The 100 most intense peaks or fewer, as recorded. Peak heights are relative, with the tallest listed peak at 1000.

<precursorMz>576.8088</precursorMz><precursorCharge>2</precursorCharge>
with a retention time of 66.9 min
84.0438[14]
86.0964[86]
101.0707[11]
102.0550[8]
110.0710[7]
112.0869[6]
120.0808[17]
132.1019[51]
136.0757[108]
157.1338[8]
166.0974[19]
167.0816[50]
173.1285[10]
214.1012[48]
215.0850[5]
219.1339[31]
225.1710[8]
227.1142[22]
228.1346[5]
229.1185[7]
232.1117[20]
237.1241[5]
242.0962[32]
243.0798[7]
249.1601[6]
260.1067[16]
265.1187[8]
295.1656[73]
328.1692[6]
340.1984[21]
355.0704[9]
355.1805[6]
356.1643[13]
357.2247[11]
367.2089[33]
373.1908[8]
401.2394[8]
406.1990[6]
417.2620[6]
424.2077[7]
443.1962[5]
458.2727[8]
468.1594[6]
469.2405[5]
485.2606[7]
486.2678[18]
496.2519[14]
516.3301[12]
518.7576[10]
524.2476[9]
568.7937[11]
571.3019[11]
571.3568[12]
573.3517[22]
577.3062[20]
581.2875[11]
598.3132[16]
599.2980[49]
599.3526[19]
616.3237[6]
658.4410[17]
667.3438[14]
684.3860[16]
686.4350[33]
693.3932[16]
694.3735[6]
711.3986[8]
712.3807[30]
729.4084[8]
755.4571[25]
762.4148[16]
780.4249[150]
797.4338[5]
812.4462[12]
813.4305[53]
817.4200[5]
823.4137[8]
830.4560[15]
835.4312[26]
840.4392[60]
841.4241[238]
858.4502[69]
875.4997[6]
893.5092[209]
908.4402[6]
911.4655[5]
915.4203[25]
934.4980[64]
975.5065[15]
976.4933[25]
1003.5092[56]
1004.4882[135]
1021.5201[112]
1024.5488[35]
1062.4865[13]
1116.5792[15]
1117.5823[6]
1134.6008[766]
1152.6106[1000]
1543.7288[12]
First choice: QMISRIEYI
P(correct): 0.99
Modifications: none
Formula: C51H85N13O15S
Monoisotopic mass: 1151.6009 Da
Backbone bonds with an ion: 8 of 8
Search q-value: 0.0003
Neutral mass: 1151.603 Da
What each peak is:
1152.6106 → precursor
841.4241 → b(7)-NH3
893.5092 → y(7)
780.4249 → y(6)
1004.4882 → b(8)-NH3
1021.5201 → b(8)
136.0757 → Y immonium
86.0964 → L/I immonium
295.1656 → y(2)
858.4502 → b(7)
840.4392 → b(7)-H2O
1003.5092 → b(8)-H2O
132.1019 → y(1)
599.2980 → b(5)-NH3
1024.5488 → y(8)
242.0962 → b(2)-H2O
712.3807 → b(6)-NH3
232.1117 → a(2)
486.2678 → int. SRIE
693.3932 → y(5)
598.3132 → b(5)-H2O
762.4148 → y(6)-H2O
260.1067 → b(2)
830.4560 → a(7)
84.0438 → E-H2O immonium
356.1643 → b(3)-NH3
357.2247 → int. ISR
101.0707 → a(1)
373.1908 → b(3)
102.0550 → E immonium
729.4084 → b(6)
711.3986 → b(6)-H2O
424.2077 → y(3)
243.0798 → b(2)-NH3
616.3237 → b(5)
112.0869 → R-NH3 immonium
406.1990 → y(3)-H2O
355.1805 → b(3)-H2O
875.4997 → y(7)-H2O
443.1962 → b(4)-NH3

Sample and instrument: The sample was sourced from Homo sapiens. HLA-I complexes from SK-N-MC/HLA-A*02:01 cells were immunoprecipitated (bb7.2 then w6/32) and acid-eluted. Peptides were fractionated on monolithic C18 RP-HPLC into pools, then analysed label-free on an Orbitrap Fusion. Conditions of this sample: run type: fraction series; strain: SK-N-MC expressing HLA-A*02:01; material: cells; health: Ewing sarcoma; treatment: untreated; extract: HLA class I peptides (bb7.2 immunoprecipitation); fraction: 3. Enzyme field: none; sample not digested. Instrument used: Orbitrap Fusion.